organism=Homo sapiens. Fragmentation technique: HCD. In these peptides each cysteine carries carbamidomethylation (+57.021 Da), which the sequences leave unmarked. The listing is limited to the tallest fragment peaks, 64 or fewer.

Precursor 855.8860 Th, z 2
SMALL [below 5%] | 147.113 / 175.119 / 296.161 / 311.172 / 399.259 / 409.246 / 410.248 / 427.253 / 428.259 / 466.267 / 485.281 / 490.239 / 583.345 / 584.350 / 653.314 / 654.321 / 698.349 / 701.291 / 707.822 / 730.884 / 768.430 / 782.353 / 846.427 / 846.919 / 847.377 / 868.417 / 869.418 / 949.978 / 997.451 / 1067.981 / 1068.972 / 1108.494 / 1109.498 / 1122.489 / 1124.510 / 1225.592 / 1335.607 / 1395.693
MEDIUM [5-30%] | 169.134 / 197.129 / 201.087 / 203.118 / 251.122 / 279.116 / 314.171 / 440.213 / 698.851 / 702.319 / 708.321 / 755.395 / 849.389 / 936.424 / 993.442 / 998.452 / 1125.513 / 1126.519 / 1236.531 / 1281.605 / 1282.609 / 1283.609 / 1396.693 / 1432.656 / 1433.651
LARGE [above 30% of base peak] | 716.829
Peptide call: FMPVNEGSFPDWER (0.99)
Molecular formula: C78H107N19O23S; Calculated monoisotopic mass: 1709.7508 Da; Precursor mass error: +3.9 ppm; Source protein: BMP/retinoic acid-inducible neural-specific protein 2 (BRINP2, Q9C0B6); Species: Homo sapiens
Identified fragments: PV-28 internal (169.134), y(1) (175.119), PV internal (197.129), a(2) (251.122), b(2) (279.116), PVN internal (311.172), PVNE internal (440.213), y(3) (490.239), b(6)-17 (701.291), y(5) (702.319), y(12)-18^2 (707.822), y(12)-17^2 (708.321), y(12)^2 (716.829), y(13)^2 (782.353), precursor-17^2 (847.377), y(6) (849.389), y(7) (936.424), y(8) (993.442), y(9) (1122.489), y(10) (1236.531), y(11) (1335.607), y(12) (1432.656), y(12)+i (1433.651)